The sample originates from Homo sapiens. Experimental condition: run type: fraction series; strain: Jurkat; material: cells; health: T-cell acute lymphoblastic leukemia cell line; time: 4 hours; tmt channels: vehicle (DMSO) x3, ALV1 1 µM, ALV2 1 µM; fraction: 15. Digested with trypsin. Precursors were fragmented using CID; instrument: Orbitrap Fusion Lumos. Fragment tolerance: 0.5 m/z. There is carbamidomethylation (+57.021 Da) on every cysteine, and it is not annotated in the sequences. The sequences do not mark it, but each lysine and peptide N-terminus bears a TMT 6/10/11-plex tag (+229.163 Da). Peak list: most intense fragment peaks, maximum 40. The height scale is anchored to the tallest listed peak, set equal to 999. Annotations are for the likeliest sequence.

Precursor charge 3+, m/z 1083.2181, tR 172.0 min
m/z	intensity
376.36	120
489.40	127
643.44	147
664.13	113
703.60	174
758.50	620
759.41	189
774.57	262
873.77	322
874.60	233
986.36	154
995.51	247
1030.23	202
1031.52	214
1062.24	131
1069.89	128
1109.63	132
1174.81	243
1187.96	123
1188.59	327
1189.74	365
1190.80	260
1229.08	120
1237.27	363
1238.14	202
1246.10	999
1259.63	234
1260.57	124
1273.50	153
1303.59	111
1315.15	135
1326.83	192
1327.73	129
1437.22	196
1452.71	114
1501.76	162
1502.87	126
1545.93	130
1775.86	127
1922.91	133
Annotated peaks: 376.36 (y1) | 489.40 (y2) | 643.44 (b4) | 664.13 (y10++ or y16+++) | 703.60 (y4) | 758.50 (b5) | 759.41 (b5 13C) | 774.57 (y5) | 873.77 (y6) | 874.60 (y6 13C) | 995.51 (y16++) | 1030.23 (b17++) | 1031.52 (b8) | 1187.96 (b20++) | 1189.74 (y9) | 1190.80 (y9 13C) | 1246.10 (y21++) | 1259.63 (b10) | 1260.57 (b10 13C) | 1273.50 (b22++) | 1303.59 (y22++) | 1326.83 (y10) | 1327.73 (y10 13C) | 1452.71 (y25++) | 1501.76 (b12) | 1502.87 (b12 13C)
Top hit: DALNN(deam)GTDIDLESGEFHSNDVATLLK
Probability correct: 85%
Could also be: anything else (confidence 15%)
Error: +0.8 ppm
Intensity explained: 71%
Bonds covered: 13 of 25
Protein's organism: Homo sapiens
Neutral mass: 3246.632 Da
Order not shown by the fragments: A2-N4, G6-D8, I9-D10, L11-E12, S13-F16, S18-D20, T23-L24